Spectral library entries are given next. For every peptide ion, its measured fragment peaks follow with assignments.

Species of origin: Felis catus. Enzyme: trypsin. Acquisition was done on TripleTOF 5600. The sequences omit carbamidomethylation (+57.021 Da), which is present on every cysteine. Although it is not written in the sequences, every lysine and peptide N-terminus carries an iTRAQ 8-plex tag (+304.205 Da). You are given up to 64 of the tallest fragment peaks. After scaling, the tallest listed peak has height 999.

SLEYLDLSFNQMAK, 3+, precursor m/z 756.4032
104.054	137	imm M
129.103	116	?
136.077	516	imm Y
139.088	175	?
141.094	123	?
143.105	314	?
145.106	346	?
147.113	148	?
149.118	194	?
159.092	127	?
175.119	124	?
197.132	113	?
201.183	589	?
203.187	300	?
205.191	296	?
219.194	423	?
221.194	237	?
223.202	204	?
225.122	141	?
229.120	127	?
245.077	123	?
305.210	289	tag ion
374.234	183	?
376.246	122	?
388.253	159	?
392.185	105	?
392.246	187	b1
406.259	144	?
418.292	221	?
420.246	109	?
451.297	268	?
451.318	999	y1
505.326	176	b2
508.340	169	?
522.355	513	y2
531.379	108	?
550.388	204	?
634.366	696	b3
648.382	173	?
648.412	130	?
653.390	291	y3
679.432	134	?
717.394	155	?
717.424	141	?
735.419	357	?
762.398	161	?
774.465	112	?
797.409	124	?
797.440	473	b4
798.422	156	?
848.453	140	?
866.432	151	?
866.462	194	?
895.466	133	?
909.486	137	?
910.517	152	b5
1008.519	126	?
1025.491	179	?
1025.532	636	b6
1025.600	120	?
1026.574	116	?
1184.669	119	?
1207.617	120	?
1207.646	162	b8-H2O
Certainty: probable

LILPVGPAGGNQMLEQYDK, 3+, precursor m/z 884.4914
124.087	58	?
136.077	56	imm Y
139.087	74	?
143.104	113	?
145.104	129	?
147.110	61	?
149.117	57	?
155.083	44	?
159.097	61	?
201.183	166	?
203.184	107	?
205.188	63	?
219.194	127	?
221.194	61	?
223.201	65	?
226.120	72	?
254.151	64	?
257.094	165	?
259.096	126	?
262.151	97	?
305.200	79	?
305.216	108	?
390.293	56	a1
390.312	45	?
418.296	679	b1
422.244	44	?
451.315	297	y1
451.336	60	?
454.211	59	?
468.276	142	?
503.392	64	a2
525.239	73	PAGGNQ internal
531.378	643	b2
565.226	44	?
565.252	45	?
566.342	176	y2
616.462	74	a3
644.461	999	b3
645.445	59	?
645.487	91	?
650.327	45	?
711.438	45	?
729.410	120	y3
729.436	44	?
730.395	59	?
761.352	45	?
778.384	110	?
840.410	43	?
840.443	46	y4-NH3
840.585	295	b5
857.459	101	y4
897.572	69	?
897.601	222	b6
898.625	56	?
968.494	62	y5-H2O
986.500	93	y5
986.532	86	?
1015.536	43	?
1015.576	43	?
1065.682	46	b8
1099.550	55	?
1099.602	43	y6
1230.643	45	y7
1422.839	52	?
Certainty: confident

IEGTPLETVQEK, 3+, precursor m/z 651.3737
129.104	46	?
139.087	89	?
141.094	88	?
143.105	139	?
145.100	90	?
145.112	52	?
147.111	97	?
149.117	72	?
167.083	48	?
173.129	127	?
183.149	231	PL-CO internal
195.077	77	?
201.183	273	?
203.184	169	?
205.191	163	?
211.110	47	?
211.144	185	PL internal
213.087	116	?
219.195	200	?
221.195	122	?
223.201	129	?
228.135	47	VQ internal
240.099	49	QE-H2O internal
258.110	55	QE internal
266.151	49	?
305.211	236	tag ion
340.188	208	PLE internal
418.294	564	b1
423.225	196	?
451.316	536	y1
547.339	423	b2
548.323	105	?
562.333	72	?
562.357	77	y2-H2O
580.341	88	?
580.359	321	y2
604.358	316	b3
661.362	115	?
661.388	123	?
677.411	192	a4
687.396	706	?
687.398	55	b4-H2O
688.380	117	?
690.397	134	?
690.404	98	y3-H2O
691.393	436	y3-NH3
705.406	999	b4
706.382	62	?
708.418	360	y3
784.453	96	b5-H2O
807.485	72	y4
887.534	47	?
908.536	53	y5
915.494	47	?
915.524	120	?
915.560	115	?
916.545	97	?
1044.569	165	?
1044.596	125	b7
1045.618	46	?
1127.585	96	?
1127.621	179	b8-H2O
1127.675	57	?
1145.635	76	b8
Certainty: confident

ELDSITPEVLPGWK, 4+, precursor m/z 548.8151
132.082	74	?
136.077	250	?
139.089	160	?
141.097	120	?
143.105	300	?
145.105	277	?
147.112	144	?
149.118	102	?
153.110	85	?
155.083	114	?
159.094	470	imm W
183.115	100	?
199.111	493	?
201.124	143	?
201.185	423	?
203.186	220	?
205.191	215	?
213.089	99	?
219.196	322	?
221.197	140	?
223.203	124	?
227.104	945	?
229.120	191	?
274.690	141	?
305.213	335	tag ion
326.174	445	PEV internal
328.152	146	TPE internal
342.131	930	?
376.289	136	?
404.279	885	?
427.220	334	TPEV internal
434.255	857	b1
439.257	84	PEVL internal
451.318	999	y1
455.203	138	?
455.218	214	?
539.347	99	?
554.278	87	?
565.287	114	?
565.306	81	?
567.341	797	?
595.372	76	?
637.367	114	?
637.397	125	y2
638.382	802	?
639.396	89	?
662.344	138	?
662.370	515	b3
664.359	188	?
683.325	104	?
694.409	129	?
694.427	120	y3
731.379	420	b4-H2O
731.413	102	?
749.397	590	b4
751.433	130	?
751.456	237	?
751.478	181	?
791.467	519	?
791.472	93	y4
862.457	73	?
862.492	84	b5
963.517	95	?
963.542	78	b6
Certainty: confident

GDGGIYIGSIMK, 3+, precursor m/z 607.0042
136.077	417	imm Y
139.085	59	?
141.096	74	?
143.101	119	?
143.111	79	?
145.106	129	?
147.111	98	?
149.117	80	?
175.121	72	?
201.184	279	?
203.184	123	?
205.191	166	?
213.087	222	?
219.195	223	?
221.195	115	?
223.201	119	?
305.211	192	?
314.133	60	?
342.128	314	?
376.247	462	?
406.259	59	?
434.254	210	?
447.322	60	?
451.314	818	y1
475.315	241	?
477.252	87	b2
477.270	67	?
508.328	77	?
532.306	72	?
532.332	339	?
562.343	63	?
579.360	71	?
581.314	89	?
581.330	87	?
582.328	158	?
582.347	260	?
582.365	253	y2
591.290	270	?
591.312	235	b4
617.409	115	?
617.427	140	?
645.416	999	?
676.374	69	?
676.398	130	a5
694.418	113	?
704.363	329	?
704.393	343	b5
705.385	86	?
735.367	92	?
735.396	182	?
839.431	60	?
839.493	153	y5
848.448	73	?
857.465	67	?
857.502	162	?
867.422	213	?
867.456	325	b6
882.458	102	?
986.509	284	?
986.541	399	?
986.583	99	?
1099.607	122	?
1099.633	96	?
1106.566	84	b9-H2O
Certainty: probable